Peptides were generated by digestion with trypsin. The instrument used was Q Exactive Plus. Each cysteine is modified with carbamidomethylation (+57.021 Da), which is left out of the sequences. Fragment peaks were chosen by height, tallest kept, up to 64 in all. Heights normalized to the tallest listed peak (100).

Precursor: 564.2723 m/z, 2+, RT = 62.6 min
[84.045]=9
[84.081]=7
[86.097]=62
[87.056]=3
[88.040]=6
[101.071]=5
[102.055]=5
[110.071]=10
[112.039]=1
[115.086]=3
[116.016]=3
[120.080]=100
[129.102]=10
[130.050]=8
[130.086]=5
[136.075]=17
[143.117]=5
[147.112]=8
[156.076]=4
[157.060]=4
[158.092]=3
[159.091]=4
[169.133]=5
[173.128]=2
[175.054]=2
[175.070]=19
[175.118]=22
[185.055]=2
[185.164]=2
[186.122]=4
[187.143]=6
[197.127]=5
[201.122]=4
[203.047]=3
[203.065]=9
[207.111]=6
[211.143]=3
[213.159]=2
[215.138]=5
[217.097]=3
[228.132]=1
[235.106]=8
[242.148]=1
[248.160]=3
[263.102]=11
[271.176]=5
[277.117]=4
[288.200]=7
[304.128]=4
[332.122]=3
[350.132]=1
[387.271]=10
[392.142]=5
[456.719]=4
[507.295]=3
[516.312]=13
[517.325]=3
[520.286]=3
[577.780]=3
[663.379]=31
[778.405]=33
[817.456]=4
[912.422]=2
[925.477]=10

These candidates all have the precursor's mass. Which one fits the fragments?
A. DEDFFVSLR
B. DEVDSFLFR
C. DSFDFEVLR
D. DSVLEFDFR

Option: C; peptide: DSFDFEVLR.

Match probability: 99%
Peak labels: 175.118 -> y1 | 288.200 -> y2 | 387.271 -> y3 | 516.312 -> y4 | 663.379 -> y5 | 778.405 -> y6 | 925.477 -> y7 | 203.065 -> b2 | 350.132 -> b3 | 158.092 -> y1-NH3 | 271.176 -> y2-NH3 | 185.055 -> b2-H2O | 332.122 -> b3-H2O | 88.040 -> a1 | 175.070 -> a2 | 185.164 -> int(VL-CO) | 207.111 -> int(SF-CO) | 213.159 -> int(VL) | 217.097 -> int(SF-H2O) | 235.106 -> int(SF) | 263.102 -> int(FD) | 277.117 -> int(FE) | 392.142 -> int(DFE) | 84.045 -> E-H2O immonium | 86.097 -> L/I immonium | 102.055 -> E immonium | 120.080 -> F immonium